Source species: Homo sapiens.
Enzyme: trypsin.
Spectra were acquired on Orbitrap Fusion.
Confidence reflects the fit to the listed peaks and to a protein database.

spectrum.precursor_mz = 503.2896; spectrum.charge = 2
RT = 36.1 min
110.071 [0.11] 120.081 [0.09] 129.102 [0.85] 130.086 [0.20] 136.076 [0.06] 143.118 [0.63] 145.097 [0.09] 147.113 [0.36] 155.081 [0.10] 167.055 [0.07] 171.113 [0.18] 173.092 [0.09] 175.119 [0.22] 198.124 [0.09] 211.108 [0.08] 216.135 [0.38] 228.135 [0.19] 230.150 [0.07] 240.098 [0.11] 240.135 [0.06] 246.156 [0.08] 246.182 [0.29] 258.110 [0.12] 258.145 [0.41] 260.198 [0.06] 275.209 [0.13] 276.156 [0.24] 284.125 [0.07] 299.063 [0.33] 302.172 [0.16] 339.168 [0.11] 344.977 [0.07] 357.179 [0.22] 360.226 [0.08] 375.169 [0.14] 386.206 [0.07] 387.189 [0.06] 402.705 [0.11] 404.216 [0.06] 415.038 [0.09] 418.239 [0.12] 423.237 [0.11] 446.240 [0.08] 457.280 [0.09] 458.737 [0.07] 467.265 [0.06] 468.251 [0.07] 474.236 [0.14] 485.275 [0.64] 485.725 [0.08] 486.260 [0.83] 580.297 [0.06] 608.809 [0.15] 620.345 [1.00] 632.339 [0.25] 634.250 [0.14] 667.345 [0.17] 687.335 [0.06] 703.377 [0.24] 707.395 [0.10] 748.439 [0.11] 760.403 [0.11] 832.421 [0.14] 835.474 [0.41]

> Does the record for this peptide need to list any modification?
Nope.

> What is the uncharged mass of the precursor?
Computed: 1004.565 Da. Method: (m/z − 1.00728) × 2.

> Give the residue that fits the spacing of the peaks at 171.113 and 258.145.
Gap 87.032: serine (S), residue mass 87.032.

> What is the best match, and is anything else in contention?
GISKPYNVK (secure)

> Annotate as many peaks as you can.
- 129.102: y1-H2O
- 130.086: y1-NH3
- 136.076: imm Y
- 143.118: a2
- 147.113: y1
- 171.113: b2
- 230.150: a3
- 240.135: b3-H2O
- 246.182: y2
- 258.145: b3
- 360.226: y3
- 375.169: internal PYN
- 418.239: y7^2+
- 474.236: internal PYNV
- 620.345: y5
- 748.439: y6
- 760.403: b7
- 835.474: y7

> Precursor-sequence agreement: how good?
By calculation the m/z is 503.2900, which means an error of -0.8 ppm.

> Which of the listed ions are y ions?
y1, y2, y3, y5, y6 and y7.

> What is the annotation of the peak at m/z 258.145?
m/z 258.145, ion b3, the first 3 residues (GIS), charge 1+.

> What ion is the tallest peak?
m/z 620.345 is due to y5, that is, the last 5 residues (PYNVK), charge 1+.